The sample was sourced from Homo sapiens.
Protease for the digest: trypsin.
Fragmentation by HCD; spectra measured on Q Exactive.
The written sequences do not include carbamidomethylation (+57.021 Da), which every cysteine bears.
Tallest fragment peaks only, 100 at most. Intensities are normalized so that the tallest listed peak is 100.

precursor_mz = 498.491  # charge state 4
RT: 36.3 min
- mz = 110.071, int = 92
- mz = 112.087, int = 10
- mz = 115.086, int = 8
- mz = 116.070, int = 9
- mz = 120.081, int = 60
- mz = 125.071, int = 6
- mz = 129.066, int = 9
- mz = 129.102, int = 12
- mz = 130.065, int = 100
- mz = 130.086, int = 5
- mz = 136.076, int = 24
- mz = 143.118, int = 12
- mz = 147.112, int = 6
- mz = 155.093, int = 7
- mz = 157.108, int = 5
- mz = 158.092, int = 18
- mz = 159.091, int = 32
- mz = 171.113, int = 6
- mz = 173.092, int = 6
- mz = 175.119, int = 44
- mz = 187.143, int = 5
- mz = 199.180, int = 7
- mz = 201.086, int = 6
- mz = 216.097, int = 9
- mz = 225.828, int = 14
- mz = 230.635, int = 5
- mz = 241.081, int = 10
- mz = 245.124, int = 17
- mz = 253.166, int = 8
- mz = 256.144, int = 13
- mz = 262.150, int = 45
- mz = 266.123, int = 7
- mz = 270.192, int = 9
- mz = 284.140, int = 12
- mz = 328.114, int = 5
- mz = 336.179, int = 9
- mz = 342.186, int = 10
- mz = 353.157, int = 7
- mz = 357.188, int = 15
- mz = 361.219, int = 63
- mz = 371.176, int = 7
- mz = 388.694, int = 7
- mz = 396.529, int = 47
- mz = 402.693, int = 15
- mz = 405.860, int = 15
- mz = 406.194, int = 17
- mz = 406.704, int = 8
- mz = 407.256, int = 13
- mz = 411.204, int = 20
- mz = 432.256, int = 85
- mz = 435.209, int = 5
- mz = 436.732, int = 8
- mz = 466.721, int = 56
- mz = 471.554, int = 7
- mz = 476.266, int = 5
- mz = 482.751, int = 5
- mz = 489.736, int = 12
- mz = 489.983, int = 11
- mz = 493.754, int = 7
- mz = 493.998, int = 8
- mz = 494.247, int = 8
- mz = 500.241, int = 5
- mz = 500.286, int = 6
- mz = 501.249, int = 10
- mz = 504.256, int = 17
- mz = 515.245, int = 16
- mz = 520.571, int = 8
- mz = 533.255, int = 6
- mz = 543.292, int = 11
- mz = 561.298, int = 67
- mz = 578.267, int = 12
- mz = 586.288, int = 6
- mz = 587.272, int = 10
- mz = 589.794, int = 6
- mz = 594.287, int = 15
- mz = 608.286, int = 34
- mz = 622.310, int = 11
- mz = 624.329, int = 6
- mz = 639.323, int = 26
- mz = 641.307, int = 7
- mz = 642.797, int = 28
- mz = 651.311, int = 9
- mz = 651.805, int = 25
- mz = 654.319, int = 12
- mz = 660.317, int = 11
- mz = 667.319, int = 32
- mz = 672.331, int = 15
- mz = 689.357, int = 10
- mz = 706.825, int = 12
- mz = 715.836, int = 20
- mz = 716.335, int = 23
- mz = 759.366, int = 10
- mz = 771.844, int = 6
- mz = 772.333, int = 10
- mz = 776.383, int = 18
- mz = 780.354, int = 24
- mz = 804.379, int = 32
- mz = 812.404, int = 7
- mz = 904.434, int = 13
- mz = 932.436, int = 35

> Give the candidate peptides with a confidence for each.
RAEFYHQPWSQEAVSR
Estimated probability: 99%

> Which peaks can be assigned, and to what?
110.07 [Imm-H], 432.26 [y4], 561.30 [y5], 361.22 [y3], 120.08 [Imm-F], 466.72 [b7++], 262.15 [y2], 175.12 [y1], 932.44 [b7], 608.29 [b9++], 804.38 [b6], 159.09 [Imm-W], 667.32 [b5], 642.80 [b10-H2O++], 639.32 [a5], 651.81 [b10++], 136.08 [Imm-Y], 780.35 [b12++], 716.34 [b11++ isotope], 715.84 [b11++], 776.38 [y7], 158.09 [y1-NH3], 245.12 [y2-NH3], 406.19 [b9+++ isotope], 504.26 [b4], 515.25 [b8++], 672.33 [y6-NH3], 357.19 [b3], 402.69 [b6++], 405.86 [b9+++], 256.14 [int. PW-CO], 143.12 [int. AV-CO], 706.83 [b11-H2O++], 284.14 [int. PW], 543.29 [y5-H2O], 112.09 [Imm-R-NH3], 759.37 [y7-NH3], 689.36 [y6], 336.18 [y6-H2O++], 216.10 [int. SQ], 520.57 [b12+++], 266.12 [int. HQ], 388.69 [y7++], 171.11 [int. AV], 771.84 [b12-NH3++], 173.09 [int. AE-CO], 201.09 [int. AE], 157.11 [y1-H2O]

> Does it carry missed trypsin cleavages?
n = 1; after R1.

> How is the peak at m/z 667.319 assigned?
m/z 667.319 is b5: the first 5 residues (RAEFY), charge 1+.